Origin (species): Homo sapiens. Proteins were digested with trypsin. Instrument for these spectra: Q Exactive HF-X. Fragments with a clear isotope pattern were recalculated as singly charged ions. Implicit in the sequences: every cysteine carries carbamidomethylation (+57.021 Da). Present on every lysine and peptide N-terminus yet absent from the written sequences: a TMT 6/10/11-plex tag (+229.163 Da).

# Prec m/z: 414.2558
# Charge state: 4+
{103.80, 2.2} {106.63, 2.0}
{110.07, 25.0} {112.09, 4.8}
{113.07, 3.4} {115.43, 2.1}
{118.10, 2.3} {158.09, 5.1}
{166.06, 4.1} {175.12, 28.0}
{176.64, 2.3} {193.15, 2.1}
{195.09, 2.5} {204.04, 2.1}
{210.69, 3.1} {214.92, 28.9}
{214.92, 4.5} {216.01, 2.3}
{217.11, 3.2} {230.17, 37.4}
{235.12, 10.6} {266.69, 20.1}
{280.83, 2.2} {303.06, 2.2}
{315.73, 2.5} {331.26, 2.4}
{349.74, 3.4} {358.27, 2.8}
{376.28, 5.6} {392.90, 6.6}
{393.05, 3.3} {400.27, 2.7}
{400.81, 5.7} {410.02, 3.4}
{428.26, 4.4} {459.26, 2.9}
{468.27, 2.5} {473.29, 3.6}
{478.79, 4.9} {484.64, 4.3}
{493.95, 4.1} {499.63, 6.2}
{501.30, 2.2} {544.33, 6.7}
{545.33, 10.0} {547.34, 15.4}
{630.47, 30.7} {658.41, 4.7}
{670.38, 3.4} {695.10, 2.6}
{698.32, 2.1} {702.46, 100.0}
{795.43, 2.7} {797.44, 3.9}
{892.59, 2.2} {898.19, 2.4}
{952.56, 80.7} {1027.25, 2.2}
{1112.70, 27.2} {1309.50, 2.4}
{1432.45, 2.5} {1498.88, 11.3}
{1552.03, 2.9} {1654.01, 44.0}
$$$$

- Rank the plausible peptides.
  KDPHGEKR
Probability: 95%

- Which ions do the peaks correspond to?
  - 702.46: b2
- 952.56: y6
- 1654.01: p
- 230.17: tag ion
- 175.12: y1
- 110.07: imm(H)
- 266.69: y2++
- 235.12: int(PH)
- 544.33: int(GEK)
- 158.09: y1-NH3
- 112.09: imm(R-NH3)
- 428.26: y5++
- 468.27: y6-NH3++
- 195.09: int(HG)